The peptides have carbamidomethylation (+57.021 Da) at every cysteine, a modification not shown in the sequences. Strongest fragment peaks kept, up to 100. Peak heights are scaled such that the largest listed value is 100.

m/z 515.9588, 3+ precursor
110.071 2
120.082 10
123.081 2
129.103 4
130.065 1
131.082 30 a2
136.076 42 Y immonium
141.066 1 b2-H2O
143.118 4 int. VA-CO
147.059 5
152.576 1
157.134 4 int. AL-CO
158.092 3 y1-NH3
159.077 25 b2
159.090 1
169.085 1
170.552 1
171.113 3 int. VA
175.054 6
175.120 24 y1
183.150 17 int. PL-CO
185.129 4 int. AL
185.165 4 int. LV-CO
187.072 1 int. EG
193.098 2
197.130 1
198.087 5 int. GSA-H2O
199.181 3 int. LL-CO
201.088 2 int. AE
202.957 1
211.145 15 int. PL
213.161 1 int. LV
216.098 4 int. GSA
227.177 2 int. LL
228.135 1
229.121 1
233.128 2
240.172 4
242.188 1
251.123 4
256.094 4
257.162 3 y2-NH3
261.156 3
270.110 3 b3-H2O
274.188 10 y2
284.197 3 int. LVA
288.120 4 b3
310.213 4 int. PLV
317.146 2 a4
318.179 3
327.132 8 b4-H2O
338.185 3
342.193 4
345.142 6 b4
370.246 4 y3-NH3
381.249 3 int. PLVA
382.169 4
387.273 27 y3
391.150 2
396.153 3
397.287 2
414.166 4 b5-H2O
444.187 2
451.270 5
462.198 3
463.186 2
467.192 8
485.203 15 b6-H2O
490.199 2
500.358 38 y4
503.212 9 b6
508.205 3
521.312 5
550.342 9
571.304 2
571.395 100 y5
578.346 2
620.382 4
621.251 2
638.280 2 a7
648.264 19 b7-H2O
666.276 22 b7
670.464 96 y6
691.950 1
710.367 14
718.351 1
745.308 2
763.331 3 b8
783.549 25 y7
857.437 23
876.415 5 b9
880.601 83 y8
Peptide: SAEGSAYPLVALLVR [confident, 99%]
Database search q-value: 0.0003
Protein match: Proline--tRNA ligase (proS, A0ABD0BY45)
Position in protein: 285-299
Residues the ladder does not order: S1-A2, S5-A6

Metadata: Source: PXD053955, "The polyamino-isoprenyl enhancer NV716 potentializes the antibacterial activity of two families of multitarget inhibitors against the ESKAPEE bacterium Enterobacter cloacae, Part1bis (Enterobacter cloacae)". Organism of origin: Enterobacter cloacae. The sample: strain: ATCC 23355; material: cell lysate; extract: streptavidin enrichment of click-labelled proteins. Digestion of the proteins employed trypsin. Instrument: Q Exactive Plus. These are deconvoluted peaks, so an ion of higher charge, the precursor included, can appear at its 1+ m/z.